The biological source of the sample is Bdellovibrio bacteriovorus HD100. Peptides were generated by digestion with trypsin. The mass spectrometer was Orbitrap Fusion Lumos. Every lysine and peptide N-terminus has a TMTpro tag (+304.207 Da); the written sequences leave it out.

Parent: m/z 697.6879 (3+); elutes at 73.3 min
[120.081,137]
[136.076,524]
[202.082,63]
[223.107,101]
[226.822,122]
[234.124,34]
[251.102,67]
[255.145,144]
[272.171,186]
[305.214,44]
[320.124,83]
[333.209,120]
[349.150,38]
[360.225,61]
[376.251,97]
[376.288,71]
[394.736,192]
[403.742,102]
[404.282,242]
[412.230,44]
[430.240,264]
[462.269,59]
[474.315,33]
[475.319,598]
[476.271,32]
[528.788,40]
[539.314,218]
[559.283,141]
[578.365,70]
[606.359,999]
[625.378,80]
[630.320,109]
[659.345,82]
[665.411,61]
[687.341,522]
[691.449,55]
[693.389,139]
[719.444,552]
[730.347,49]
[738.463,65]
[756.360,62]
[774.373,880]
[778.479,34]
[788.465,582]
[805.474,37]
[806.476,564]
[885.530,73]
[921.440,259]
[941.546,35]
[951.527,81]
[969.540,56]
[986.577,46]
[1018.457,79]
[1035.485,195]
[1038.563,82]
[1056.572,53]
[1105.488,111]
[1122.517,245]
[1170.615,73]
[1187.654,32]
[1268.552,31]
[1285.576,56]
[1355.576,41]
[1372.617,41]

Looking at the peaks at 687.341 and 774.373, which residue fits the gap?
The separation is 87.032, consistent with serine (S) at residue mass 87.032.

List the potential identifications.
VAMLSYSNFSGAEGTPR, probability 99%

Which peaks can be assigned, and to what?
Imm-F 120.081, Imm-Y 136.076, internal-SN 202.082, internal-SY-CO 223.107, internal-SY 251.102, y2-NH3 255.145, y2 272.171, cleaved tag 305.214, internal-SNF 349.150, a1 376.288, b1 404.282, y4-H2O 412.230, y4 430.240, b2 475.319, y5 559.283, a3 578.365, b3 606.359, y6 630.320, y7 687.341, a4 691.449, b4 719.444, y8-H2O 756.360, y8 774.373, a5 778.479, b5-H2O 788.465, b5 806.476, y9 921.440, a6 941.546, b6-H2O 951.527, b6 969.540, y10-NH3 1018.457, y10 1035.485, b7-H2O 1038.563, b7 1056.572, y11-NH3 1105.488, y11 1122.517, b8 1170.615, y12-NH3 1268.552, y12 1285.576, y13-NH3 1355.576, y13 1372.617

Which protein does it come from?
NADP-dependent malic enzyme (B9G79_09885, A0A1Z3N8R4), residues 640 to 656.

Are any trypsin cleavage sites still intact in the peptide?
None were missed.